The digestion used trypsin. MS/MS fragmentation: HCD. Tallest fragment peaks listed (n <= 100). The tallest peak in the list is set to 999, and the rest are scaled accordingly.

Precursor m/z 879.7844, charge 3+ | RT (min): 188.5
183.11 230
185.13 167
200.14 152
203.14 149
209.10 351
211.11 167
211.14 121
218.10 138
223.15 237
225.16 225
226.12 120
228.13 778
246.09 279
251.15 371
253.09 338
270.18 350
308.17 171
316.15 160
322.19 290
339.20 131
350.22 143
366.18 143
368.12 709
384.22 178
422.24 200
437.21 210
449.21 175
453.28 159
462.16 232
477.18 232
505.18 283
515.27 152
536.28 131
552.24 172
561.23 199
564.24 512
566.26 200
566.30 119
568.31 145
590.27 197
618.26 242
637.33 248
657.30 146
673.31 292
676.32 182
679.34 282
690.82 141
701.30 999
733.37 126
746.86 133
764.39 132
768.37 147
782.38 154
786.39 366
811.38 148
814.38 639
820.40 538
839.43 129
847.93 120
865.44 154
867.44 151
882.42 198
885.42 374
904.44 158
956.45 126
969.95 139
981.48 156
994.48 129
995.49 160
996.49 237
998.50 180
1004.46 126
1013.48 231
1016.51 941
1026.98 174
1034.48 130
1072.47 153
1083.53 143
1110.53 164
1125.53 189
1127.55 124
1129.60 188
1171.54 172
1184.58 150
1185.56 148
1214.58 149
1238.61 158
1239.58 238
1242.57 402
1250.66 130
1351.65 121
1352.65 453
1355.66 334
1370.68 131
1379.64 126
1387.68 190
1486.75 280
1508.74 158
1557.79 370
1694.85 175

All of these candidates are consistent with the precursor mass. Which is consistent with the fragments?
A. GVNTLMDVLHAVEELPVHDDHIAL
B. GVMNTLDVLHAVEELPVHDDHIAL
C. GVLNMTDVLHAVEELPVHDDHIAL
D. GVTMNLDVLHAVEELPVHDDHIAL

(C)
b and y ions matched to peaks: 13 for A, 13 for B, 17 for C and 13 for D.

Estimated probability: 0.99
Ion assignments:
ion	m/z
y2-H2O+	185.13
y2+	203.14
b3+	270.18
HAV internal	308.17
TDV internal	316.15
LHA internal	322.19
VLH internal	350.22
DHI internal	366.18
HDD internal	368.12
b4+	384.22
HAVE internal	437.21
PVHD internal	449.21
y4+	453.28
NMTD internal	462.16
HDDH internal	505.18
b5+	515.27
PVHDD internal	564.24
y5+	568.31
PVHDDH internal	701.30
y7+	820.40
y15++	847.93
y9-H2O+	998.50
y9+	1016.51
y10+	1129.60
y21++	1184.58
b12+	1250.66
y12+	1387.68
y13+	1486.75
b14+	1508.74
y14+	1557.79
y15+	1694.85